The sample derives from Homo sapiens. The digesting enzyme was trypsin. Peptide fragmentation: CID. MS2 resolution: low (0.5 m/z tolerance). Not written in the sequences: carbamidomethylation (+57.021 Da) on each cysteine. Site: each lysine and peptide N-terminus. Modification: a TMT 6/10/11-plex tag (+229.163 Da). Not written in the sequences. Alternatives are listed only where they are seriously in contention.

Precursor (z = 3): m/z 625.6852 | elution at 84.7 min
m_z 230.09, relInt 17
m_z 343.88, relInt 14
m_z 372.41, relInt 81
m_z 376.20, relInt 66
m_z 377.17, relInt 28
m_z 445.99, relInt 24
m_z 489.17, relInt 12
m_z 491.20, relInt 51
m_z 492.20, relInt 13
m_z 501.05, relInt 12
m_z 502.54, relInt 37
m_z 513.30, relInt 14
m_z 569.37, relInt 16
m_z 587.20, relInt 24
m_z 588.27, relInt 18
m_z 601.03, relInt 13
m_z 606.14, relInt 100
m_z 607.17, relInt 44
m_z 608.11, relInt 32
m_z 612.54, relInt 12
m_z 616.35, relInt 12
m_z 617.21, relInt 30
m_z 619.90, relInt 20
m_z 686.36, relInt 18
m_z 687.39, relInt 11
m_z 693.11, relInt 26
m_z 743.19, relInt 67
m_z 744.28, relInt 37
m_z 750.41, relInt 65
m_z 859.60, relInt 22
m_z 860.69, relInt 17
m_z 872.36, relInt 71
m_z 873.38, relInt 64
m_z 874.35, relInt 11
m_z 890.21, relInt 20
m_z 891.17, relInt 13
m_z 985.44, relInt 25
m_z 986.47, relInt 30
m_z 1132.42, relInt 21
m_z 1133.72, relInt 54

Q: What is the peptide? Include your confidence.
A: FPLVADLFHDDK
Reliability: confident, 99%

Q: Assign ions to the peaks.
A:
ion	m/z
y(4)++	372.41
y(1)+	376.20
y(5)++ or a(2)+	445.99
y(2)+	491.20
y(2)+ isotope	492.20
y(6)++	502.54
b(3)-H2O+	569.37
b(3)+	587.20
y(3)+	606.14
y(3)+ isotope	607.17
precursor-H2O+++	619.90
b(4)+	686.36
y(4)+	743.19
y(4)+ isotope	744.28
b(11)++ or y(11)++	750.41
b(6)+	872.36
y(5)+	890.21
y(5)+ isotope	891.17
b(7)+	985.44
b(8)+	1132.42

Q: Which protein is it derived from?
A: Unconventional myosin-Vb (MYO5B, Q9ULV0), residues 585 to 596.

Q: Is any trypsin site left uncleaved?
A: None were missed.